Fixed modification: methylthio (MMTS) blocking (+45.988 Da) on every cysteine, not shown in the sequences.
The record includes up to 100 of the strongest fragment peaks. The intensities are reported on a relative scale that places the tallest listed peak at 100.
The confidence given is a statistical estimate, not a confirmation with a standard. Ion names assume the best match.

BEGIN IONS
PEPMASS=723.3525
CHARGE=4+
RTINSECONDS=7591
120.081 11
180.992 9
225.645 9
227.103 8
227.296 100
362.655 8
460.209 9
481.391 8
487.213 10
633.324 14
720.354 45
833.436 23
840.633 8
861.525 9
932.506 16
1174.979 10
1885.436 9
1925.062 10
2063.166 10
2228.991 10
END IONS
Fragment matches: {"immonium F": 120.081, "b5+": 487.213, "y6+": 633.324, "y7+": 720.354, "y8+": 833.436, "y9+": 932.506}
Top hit: GDSNLMGQLFQNDPELAQVISGSDLNK (60%)
Neutral mass: 2889.381 Da

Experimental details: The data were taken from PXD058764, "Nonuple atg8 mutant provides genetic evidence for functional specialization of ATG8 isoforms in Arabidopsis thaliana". Organism of origin: Arabidopsis thaliana. The sample: strain: Col-0; material: seedlings, 7-day-old; extract: streptavidin pull-down of biotinylated proteins, on-bead trypsin digest. Digestion of the proteins employed trypsin. The instrument was Orbitrap Exploris 480, and the fragmentation method was HCD.